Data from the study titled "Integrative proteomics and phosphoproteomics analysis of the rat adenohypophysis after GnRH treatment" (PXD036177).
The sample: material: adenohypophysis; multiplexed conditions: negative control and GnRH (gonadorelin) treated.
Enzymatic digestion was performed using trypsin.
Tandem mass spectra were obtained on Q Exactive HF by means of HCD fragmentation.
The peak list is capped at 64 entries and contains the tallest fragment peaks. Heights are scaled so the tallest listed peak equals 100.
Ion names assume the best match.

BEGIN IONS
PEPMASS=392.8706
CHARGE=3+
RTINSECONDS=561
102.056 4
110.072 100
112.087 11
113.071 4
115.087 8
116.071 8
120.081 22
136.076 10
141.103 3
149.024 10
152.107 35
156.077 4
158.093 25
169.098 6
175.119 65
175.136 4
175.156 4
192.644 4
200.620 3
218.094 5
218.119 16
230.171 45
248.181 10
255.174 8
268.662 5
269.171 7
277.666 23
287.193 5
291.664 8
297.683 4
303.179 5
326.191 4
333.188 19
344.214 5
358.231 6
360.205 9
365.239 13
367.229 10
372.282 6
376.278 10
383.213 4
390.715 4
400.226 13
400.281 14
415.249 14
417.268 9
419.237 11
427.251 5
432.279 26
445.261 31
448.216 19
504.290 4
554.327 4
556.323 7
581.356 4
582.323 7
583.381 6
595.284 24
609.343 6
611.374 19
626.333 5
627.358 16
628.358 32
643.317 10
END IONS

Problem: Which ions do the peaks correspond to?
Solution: 175.119 is y1 +R; 333.188 is y3 +SA; 448.216 is y4 +D; 595.284 is y5 +F; 358.231 is b2 +[+229.1629]-AG; 445.261 is b3 +S; 582.323 is b4 +H; 291.664 is b4++; 158.093 is y1-NH3; 427.251 is b3-H2O; 417.268 is a3; 554.327 is a4; 110.072 is imm(H); 112.087 is imm(R-NH3); 120.081 is imm(F); 230.171 is intact tag

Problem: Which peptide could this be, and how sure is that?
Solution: [+229.1629]-AGSHFDSAR
Est. probability: 99%